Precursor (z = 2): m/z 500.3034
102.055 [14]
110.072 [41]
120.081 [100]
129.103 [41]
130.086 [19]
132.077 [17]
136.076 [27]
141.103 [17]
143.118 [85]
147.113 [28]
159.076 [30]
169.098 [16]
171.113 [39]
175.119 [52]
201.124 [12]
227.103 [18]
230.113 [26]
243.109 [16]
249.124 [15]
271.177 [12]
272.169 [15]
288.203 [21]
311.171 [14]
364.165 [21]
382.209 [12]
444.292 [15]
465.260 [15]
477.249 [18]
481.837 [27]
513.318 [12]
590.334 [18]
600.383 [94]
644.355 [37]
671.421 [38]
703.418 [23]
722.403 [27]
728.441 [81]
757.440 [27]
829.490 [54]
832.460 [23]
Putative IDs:
1. GLTGAVGGVIR: 0.99
Mods: none
Molecular formula: C43H78N14O13
Calculated monoisotopic mass: 998.5873 Da
Share of listed intensity explained: 47%
Bond coverage: 7 of 10
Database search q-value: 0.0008
Protein: Autophagy-related protein 2 homolog A (ATG2A, Q2TAZ0)
Position in protein: 1881-1891
Measured neutral mass: 998.592 Da
Labelled peaks:
143.118: a2
159.076: internal TG
171.113: b2
175.119: y1
230.113: internal TGA
271.177: y2-NH3
288.203: y2
311.171: b4-H2O
382.209: b5-H2O
444.292: y4
600.383: y6
671.421: y7
728.441: y8
829.490: y9

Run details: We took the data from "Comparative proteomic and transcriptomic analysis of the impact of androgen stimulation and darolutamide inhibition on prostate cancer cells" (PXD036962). The sample was prepared from Homo sapiens. Experimental condition: strain: VCaP; material: prostate cancer cell line. The protein sample was treated with trypsin for digestion. Measured on Q Exactive Plus (HCD).